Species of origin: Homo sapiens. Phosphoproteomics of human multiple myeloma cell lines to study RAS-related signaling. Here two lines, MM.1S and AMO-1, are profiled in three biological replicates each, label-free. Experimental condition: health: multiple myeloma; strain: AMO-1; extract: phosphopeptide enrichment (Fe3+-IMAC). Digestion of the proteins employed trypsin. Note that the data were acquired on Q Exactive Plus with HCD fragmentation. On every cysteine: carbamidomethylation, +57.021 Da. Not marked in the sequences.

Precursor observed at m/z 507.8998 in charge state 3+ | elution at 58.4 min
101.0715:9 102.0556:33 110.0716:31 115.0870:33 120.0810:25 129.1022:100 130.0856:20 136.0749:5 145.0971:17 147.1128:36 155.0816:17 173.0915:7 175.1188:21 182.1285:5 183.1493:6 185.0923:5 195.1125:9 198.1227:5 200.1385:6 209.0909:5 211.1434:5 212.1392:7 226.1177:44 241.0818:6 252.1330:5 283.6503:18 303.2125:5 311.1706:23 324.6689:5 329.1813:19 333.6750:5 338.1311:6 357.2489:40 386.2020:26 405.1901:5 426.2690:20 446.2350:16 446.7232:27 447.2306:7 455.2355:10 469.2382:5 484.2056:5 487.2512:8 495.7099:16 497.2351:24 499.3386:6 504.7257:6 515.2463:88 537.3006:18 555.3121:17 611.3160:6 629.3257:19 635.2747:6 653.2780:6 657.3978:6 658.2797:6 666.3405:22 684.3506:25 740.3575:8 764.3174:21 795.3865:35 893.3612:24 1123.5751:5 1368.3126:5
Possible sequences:
- KAEGEPQEES[+79.9663]PLK (99%)
Mods: phosphorylation on S10
Elemental formula: C61H101N16O27P
Monoisotopic mass: 1520.6760 Da
Error: +1.1 ppm
Explained intensity: 60%
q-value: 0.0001
Source protein: Bcl-2-associated transcription factor 1 (BCLAF1, Q9NYF8)
Protein positions: 168-180
Taxon: Homo sapiens
Neutral mass: 1520.678 Da
Order taken from the database: K1-A2, P6-Q7, E8-S10, P11-L12
Ion assignments:
ion	m/z
y1	147.11
y3	357.25
b2	200.14
b3	329.18
b4	386.20
b5	515.25
b7	740.36
y1-H2O	129.10
y1-NH3	130.09
y4-H3PO4	426.27
y5-H3PO4	555.31
y5-H2O	635.27
y6-H3PO4	684.35
y6-H2O	764.32
y7-NH3	893.36
y8-H3PO4^2	455.24
y8-NH3^2	495.71
b2-H2O	182.13
b3-H2O	311.17
b4-NH3^2	185.09
b5-H2O	497.24
a5	487.25
internal-PL-CO	183.15
internal-PQ-CO	198.12
internal-PL	211.14
internal-PQ	226.12
internal-EPQE	484.21
immonium Q	101.07
immonium E	102.06